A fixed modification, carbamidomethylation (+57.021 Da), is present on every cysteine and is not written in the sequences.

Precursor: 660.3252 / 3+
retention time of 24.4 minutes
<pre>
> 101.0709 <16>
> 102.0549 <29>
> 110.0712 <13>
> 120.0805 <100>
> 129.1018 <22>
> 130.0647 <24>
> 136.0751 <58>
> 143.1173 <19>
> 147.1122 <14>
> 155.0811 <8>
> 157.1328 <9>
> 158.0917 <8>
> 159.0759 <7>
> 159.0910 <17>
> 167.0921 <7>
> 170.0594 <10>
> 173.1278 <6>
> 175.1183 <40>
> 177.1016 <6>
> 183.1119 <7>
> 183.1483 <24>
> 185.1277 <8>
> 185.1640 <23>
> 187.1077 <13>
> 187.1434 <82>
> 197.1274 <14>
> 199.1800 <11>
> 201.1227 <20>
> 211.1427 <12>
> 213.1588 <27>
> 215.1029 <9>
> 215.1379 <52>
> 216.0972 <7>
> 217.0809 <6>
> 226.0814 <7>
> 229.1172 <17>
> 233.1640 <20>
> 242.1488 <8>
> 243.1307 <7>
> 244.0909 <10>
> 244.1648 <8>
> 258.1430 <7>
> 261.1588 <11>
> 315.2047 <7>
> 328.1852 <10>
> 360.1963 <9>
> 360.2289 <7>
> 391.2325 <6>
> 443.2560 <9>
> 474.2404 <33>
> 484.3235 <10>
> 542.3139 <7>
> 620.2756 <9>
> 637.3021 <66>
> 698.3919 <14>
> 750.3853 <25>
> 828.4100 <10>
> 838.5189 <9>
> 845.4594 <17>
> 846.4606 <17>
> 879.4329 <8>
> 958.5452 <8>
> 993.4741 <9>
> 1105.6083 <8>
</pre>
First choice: TLLDVLDSENELYNANR, very strong, 99%
PTMs: none | Chemical formula: C84H135N23O32 | Monoisotopic mass: 1977.9643 Da | Bond coverage: 9 of 16 | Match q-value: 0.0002 | Order taken from the database: T1-L2, L3-V5, L6-E9, A15-N16
Explained peaks:
ion	m/z
imm(E)	102.05
imm(Y)	136.08
y1-NH3	158.09
y1	175.12
a2	187.14
b2-H2O	197.13
b2	215.14
internal LDV	328.19
y3	360.20
y4	474.24
b5	542.31
y5-NH3	620.28
y5	637.30
y6	750.39
y7	879.43
y8	993.47

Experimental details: Enzyme: trypsin. Instrument = Q Exactive HF; fragmentation = HCD.